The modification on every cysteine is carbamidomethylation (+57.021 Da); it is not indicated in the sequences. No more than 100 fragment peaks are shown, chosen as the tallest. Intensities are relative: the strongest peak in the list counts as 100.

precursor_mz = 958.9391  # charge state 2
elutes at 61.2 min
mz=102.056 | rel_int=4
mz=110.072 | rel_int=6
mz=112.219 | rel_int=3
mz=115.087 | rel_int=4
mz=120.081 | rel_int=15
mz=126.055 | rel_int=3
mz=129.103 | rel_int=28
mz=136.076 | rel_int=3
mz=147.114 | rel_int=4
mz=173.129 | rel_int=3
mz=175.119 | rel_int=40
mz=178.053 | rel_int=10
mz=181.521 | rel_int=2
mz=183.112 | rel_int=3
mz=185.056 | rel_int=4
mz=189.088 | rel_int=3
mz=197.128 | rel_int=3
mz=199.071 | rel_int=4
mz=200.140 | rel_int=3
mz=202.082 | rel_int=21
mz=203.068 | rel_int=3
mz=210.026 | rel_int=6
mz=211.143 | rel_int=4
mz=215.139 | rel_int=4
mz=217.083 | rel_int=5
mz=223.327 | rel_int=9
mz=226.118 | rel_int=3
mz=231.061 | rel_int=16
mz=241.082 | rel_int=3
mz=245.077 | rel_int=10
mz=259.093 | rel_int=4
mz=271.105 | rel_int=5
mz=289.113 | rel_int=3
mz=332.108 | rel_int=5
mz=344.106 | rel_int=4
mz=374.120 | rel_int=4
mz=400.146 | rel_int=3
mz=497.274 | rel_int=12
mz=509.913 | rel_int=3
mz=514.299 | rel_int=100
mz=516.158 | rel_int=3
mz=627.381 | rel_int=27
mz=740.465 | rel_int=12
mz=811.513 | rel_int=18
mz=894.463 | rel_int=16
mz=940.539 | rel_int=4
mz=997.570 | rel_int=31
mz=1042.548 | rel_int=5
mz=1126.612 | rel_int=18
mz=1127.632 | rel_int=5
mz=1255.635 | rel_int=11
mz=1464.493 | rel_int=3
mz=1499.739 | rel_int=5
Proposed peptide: SNSEDEEEGEALLPIER - confident
Theoretical neutral mass: 1915.8647 Da; Precursor error: -0.5 ppm; Share of listed intensity explained: 67%; Precursor neutral mass: 1915.864 Da
Peak assignments: {"102.056": "imm. E", "175.119": "y1", "185.056": "b2-NH3", "189.088": "internal SE-CO", "199.071": "internal SE-H2O", "202.082": "b2", "211.143": "internal LP", "217.083": "internal SE", "241.082": "internal EE-H2O", "245.077": "internal ED", "259.093": "internal EE", "271.105": "b3-H2O", "289.113": "b3", "332.108": "internal SED", "374.120": "internal EDE", "400.146": "b4-H2O", "497.274": "y4-NH3", "514.299": "y4", "516.158": "b5-NH3", "627.381": "y5", "740.465": "y6", "811.513": "y7", "940.539": "y8", "997.570": "y9", "1126.612": "y10", "1499.739": "y13"}

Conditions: The analysed material came from Homo sapiens. Sample details: material: colon tissue; method: LC-MS/MS, Q Exactive HF. For these spectra the fragmentation method was HCD.